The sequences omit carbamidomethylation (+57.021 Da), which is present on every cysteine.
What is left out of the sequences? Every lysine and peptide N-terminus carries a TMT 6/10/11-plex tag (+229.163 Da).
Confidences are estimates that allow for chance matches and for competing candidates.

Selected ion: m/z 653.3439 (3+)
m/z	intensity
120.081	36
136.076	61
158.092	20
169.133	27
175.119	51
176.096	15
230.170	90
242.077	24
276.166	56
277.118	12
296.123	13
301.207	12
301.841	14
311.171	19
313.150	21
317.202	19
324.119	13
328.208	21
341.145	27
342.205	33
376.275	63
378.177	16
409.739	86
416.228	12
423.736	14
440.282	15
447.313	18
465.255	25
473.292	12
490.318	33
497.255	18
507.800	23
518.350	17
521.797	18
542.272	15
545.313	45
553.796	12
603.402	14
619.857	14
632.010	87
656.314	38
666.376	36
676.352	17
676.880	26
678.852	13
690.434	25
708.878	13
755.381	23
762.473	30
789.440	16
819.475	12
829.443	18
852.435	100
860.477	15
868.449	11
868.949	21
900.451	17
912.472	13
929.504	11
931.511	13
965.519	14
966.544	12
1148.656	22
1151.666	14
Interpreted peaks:
175.119 y1
542.272 y4
656.314 y5
755.381 y6
852.435 y7
965.519 y8
301.207 b1
342.205 b4++
423.736 b5++
497.255 b6++
553.796 b7++
708.878 b10++
158.092 y1-NH3
378.177 y3-NH3
440.282 b2-NH3
666.376 b4-NH3
829.443 b5-NH3
929.504 b6-CH4SO
632.010 precursor-CH4SO+++
311.171 internal PVN
120.081 imm. F
136.076 imm. Y
230.170 cleaved tag
Match: ARPEYM(ox)LPVNFYGR
How sure: 99%
Elemental formula: C87[13C]4H137N22[15N]O23S
Precursor mass error: +0.8 ppm
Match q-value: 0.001
Protein: Alpha-1,4 glucan phosphorylase (Pyg, A0A4P2VS78)
Position in protein: 194-207
Precursor neutral mass: 1957.010 Da
Residues the ladder does not order: R2-E4, F11-G13

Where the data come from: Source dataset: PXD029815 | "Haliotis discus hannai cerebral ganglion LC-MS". The sample comes from Haliotis discus hannai. Recorded for this sample: run type: fraction series; material: cerebral ganglion; time of day: 00:00 (group D) and 12:00 (group L) mixed in TMT set. Peptides were produced with trypsin as the protease. Peptides were fragmented with HCD and the spectra were recorded on LTQ FT.